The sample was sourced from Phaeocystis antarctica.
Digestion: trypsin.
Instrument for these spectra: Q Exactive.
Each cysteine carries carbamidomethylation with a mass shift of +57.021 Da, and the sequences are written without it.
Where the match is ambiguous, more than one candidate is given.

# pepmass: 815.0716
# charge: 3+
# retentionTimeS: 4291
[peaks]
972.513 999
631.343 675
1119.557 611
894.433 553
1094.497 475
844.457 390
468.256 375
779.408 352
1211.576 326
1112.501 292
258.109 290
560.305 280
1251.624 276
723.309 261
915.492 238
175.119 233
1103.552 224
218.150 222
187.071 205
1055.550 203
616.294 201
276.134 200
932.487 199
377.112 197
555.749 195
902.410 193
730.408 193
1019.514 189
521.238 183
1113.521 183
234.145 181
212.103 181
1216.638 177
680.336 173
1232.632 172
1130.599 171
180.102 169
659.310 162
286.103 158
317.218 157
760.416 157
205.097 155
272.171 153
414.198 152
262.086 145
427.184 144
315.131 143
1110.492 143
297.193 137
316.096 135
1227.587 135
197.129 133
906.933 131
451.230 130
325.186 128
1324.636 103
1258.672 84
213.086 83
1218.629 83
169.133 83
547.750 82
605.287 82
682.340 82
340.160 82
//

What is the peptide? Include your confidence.
KGPNAPDVDMSVLM(ox)GANVANEVAK [very likely]

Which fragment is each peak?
[(212.103, "internal PN"), (213.086, "internal PD"), (218.150, "y(2)"), (315.131, "internal ANE"), (317.218, "y(3)"), (340.160, "internal GPNA"), (414.198, "internal VANE"), (427.184, "internal PDVD"), (451.230, "b(5)-NH3"), (468.256, "b(5)"), (547.750, "b(11)-H2O²⁺"), (560.305, "y(5)"), (631.343, "y(6)"), (680.336, "b(7)"), (730.408, "y(7)"), (779.408, "b(8)"), (844.457, "y(8)"), (894.433, "b(9)"), (906.933, "b(18)²⁺"), (915.492, "y(9)"), (972.513, "y(10)"), (1055.550, "y(11)-CH4SO"), (1094.497, "b(11)-H2O"), (1112.501, "b(11)"), (1113.521, "b(22)²⁺"), (1119.557, "y(11)"), (1211.576, "b(12)"), (1232.632, "y(12)")]

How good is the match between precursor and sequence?
Compared with the calculated m/z (815.0700), the error amounts to +1.9 ppm.

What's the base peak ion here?
m/z 972.513 is assigned as y(10), that is, the last 10 residues (GANVANEVAK), charge 1+.

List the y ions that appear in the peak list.
y2, y3, y5, y6, y7, y8, y9, y10, y11 and y12.